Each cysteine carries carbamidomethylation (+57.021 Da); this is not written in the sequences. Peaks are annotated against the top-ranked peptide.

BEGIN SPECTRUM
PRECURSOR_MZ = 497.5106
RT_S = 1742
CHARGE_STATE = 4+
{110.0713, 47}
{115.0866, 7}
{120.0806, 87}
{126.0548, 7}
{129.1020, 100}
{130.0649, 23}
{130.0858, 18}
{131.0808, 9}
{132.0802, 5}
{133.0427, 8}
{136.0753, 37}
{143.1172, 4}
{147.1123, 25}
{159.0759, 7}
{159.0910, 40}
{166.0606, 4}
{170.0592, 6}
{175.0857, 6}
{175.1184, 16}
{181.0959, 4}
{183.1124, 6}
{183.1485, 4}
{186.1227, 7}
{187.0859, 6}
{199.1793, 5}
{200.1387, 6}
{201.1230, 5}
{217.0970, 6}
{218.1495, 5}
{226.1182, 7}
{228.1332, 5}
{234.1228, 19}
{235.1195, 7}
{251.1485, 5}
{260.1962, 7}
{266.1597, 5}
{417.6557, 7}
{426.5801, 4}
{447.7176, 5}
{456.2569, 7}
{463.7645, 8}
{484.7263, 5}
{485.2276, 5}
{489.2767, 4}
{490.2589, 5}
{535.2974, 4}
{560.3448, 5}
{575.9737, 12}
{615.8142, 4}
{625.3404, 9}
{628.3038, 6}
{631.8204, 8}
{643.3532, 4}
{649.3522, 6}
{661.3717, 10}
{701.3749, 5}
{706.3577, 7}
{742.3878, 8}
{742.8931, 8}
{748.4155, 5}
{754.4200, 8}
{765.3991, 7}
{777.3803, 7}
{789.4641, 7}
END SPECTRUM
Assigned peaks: y1 +K at 147.11, y2 +A at 218.15, y6 at 661.37, y7 +K at 789.46, y8++ +H at 463.76, y11++ +EEI at 649.35, y12++ +W at 742.39, y15+++ +GGK at 575.97, y1-H2O at 129.10, y1-NH3 at 130.09, y2-H2O at 200.14, y2-NH3 at 201.12, a2 at 234.12, imm. H at 110.07, imm. F at 120.08, imm. C(cam) at 133.04, imm. W at 159.09, y12++ isotope at 742.89
Candidate: NFGGKWEEIHKAVCLAK
Chance of being right: 99%
PTMs: only the fixed ones
Mass error: -0.6 ppm
Explained intensity: 56%
Organism: Homo sapiens
Precursor neutral mass: 1986.013 Da
Stretches of unproven order: N1-F2, G3-K5, E7-I9, A12-L15

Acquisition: organism=Homo sapiens. The sample: material: urine; clinical group: healthy; extract: protein fraction (ultrafiltration retentate, digested); fraction: fraction 7-9; method: LC-MS/MS, Q Exactive. Note that fragmentation was by HCD.